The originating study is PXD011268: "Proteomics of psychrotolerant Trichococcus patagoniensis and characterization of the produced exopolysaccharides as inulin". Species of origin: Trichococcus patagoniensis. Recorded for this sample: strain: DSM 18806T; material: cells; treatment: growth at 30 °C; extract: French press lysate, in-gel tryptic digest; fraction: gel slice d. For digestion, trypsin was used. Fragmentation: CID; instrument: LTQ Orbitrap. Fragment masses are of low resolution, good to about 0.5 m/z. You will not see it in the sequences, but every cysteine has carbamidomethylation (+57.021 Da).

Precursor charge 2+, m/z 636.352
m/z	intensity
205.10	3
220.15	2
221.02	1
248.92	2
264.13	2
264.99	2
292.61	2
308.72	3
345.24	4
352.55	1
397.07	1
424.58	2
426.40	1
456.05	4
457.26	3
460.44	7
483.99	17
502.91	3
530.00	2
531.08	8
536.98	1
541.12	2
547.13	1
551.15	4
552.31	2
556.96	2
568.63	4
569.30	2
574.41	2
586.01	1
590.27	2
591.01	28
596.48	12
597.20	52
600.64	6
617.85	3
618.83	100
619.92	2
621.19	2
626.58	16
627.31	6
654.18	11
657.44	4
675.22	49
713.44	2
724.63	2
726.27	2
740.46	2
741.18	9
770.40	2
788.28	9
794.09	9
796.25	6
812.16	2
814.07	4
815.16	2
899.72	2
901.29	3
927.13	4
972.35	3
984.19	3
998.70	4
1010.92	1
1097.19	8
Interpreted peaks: 531.08 [y5+]; 675.22 [y7+ +GS]; 788.28 [y8+ +L]; 901.29 [y9+ +L]; 972.35 [y10+ +A]; 551.15 [y11++ +E]; 600.64 [y12++ +V]; 483.99 [b5+]; 597.20 [b6+ +L]; 654.18 [b7+ +G]; 741.18 [b8+ +S]; 812.16 [b9+ +A]; 927.13 [b10+ +D]; 984.19 [b11+ +G]; 794.09 [b9-H2O+]; 456.05 [a5+]; 627.31 [precursor-H2O++]
Rank 1: AVEALLGSADGLR (prob. 99%)
Modifications: none
Calculated mass: 1270.6881 Da
Bonds covered: 11 of 12
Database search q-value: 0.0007
Source protein: Phosphoribosylformylglycinamidine synthase subunit PurQ (purQ, A0A2T5IIG9)